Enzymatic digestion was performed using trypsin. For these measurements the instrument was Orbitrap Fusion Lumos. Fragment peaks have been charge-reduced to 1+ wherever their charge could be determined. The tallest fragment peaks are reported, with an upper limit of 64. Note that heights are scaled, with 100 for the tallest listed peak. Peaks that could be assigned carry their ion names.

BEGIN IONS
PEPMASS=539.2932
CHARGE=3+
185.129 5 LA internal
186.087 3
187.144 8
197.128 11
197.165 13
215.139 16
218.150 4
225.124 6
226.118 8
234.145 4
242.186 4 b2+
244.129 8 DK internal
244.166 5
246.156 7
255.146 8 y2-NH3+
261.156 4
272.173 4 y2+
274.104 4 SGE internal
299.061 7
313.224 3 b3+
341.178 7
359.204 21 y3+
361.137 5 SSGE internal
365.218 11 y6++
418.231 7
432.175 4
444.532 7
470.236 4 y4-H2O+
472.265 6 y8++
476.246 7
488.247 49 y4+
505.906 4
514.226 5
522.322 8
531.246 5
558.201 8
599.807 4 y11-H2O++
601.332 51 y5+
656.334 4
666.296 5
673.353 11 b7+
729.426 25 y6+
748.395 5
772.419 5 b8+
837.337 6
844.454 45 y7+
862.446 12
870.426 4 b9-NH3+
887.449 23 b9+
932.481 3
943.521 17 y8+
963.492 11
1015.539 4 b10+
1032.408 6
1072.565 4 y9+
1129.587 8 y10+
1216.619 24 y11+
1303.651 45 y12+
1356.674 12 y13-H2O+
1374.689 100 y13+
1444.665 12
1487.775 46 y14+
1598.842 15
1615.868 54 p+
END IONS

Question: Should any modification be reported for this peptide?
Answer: None to report.

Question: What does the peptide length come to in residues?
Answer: 15 residues in total.

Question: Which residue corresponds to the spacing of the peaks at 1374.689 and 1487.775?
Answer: Gap: 113.086 | Match: leucine or isoleucine (L/I) | Residue mass: 113.084

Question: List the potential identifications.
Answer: KLASSGEVDKIESPR
Estimated confidence: confident
Lower-ranked matches: -